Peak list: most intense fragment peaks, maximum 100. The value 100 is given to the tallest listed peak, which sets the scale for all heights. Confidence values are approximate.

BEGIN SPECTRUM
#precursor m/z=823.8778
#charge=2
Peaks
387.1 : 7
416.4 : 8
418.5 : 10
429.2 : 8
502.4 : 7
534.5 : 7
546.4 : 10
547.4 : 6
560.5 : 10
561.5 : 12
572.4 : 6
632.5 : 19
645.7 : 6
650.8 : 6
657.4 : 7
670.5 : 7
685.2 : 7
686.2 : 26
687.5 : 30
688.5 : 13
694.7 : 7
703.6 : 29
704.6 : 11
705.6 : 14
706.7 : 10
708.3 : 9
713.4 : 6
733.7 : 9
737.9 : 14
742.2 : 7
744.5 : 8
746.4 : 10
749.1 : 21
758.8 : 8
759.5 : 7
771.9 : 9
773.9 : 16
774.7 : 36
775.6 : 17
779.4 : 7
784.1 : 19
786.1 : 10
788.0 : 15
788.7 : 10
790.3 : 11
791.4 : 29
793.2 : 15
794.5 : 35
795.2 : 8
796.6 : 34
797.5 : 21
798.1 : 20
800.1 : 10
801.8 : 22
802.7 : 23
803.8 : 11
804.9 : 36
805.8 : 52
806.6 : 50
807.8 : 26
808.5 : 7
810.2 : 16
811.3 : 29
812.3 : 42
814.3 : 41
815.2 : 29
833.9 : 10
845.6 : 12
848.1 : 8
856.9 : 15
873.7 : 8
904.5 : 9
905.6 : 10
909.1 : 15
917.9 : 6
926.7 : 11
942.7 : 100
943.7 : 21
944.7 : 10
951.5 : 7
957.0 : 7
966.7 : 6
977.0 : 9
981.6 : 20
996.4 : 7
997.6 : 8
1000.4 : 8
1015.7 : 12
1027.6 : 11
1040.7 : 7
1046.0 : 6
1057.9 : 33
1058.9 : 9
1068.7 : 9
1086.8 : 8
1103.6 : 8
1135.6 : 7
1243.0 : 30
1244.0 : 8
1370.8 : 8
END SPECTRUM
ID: EM(+15.99)GAGQDPAAAAQQASK
Est. probability: 0.99
Lower-ranked matches: none in contention
PTMs: oxidation on M2; Bond coverage: 9 of 16; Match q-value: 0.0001; Precursor neutral mass: 1645.741 Da; Order not fixed by the main ion series: E1-M2, G3-A4, G5-Q6, Q13-K17
Fragment matches: [(416.4, "y4-NH3"), (561.5, "y5"), (572.4, "b6-H2O"), (632.5, "y6"), (686.2, "y15++"), (687.5, "b7-H2O"), (703.6, "y7"), (704.6, "y7 13C"), (705.6, "b7"), (774.7, "y8"), (775.6, "y8 13C"), (802.7, "b8"), (803.8, "b8 13C"), (845.6, "y9"), (873.7, "b9"), (926.7, "b10-H2O"), (942.7, "y10"), (943.7, "y10 13C"), (997.6, "b11-H2O"), (1015.7, "b11"), (1040.7, "y11-NH3"), (1057.9, "y11"), (1058.9, "y11 13C"), (1068.7, "b12-H2O"), (1086.8, "b12"), (1243.0, "y13"), (1244.0, "y13 13C"), (1370.8, "y15")]

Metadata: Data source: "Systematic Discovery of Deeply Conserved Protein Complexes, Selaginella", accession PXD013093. Organism(s): Selaginella moellendorffii. Recorded for this sample: run type: fraction series; material: green tissue; extract: native protein extract, size exclusion chromatography; fraction: SEC fraction 20. Proteins were digested with trypsin. Spectra were acquired on Orbitrap Fusion Lumos. Low-resolution MS/MS; allow 0.5 m/z on fragment masses.